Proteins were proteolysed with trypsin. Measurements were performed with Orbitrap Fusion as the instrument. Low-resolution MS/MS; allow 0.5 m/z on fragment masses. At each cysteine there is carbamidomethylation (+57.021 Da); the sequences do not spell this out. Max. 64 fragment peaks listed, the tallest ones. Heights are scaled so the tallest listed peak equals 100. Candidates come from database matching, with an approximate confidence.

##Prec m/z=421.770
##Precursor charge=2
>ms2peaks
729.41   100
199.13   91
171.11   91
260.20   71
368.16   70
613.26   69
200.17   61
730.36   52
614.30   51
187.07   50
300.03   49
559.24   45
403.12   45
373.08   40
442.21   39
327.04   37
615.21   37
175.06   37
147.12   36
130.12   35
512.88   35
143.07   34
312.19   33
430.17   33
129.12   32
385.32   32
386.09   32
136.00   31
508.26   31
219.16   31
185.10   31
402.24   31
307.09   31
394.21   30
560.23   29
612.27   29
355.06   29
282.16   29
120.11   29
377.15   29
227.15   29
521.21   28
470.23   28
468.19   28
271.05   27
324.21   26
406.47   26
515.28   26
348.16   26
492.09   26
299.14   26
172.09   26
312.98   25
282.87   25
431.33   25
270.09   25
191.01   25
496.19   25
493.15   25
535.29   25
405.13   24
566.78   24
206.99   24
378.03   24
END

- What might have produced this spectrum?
  1) LGIEGLLK	0.99

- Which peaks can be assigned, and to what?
  - y1-H2O, 129.12
- a2, 143.07
- y1, 147.12
- b2, 171.11
- y2, 260.20
- y3, 373.08
- y4, 430.17
- b5, 470.23
- y5, 559.24
- y7, 729.41
- y7 iso1, 730.36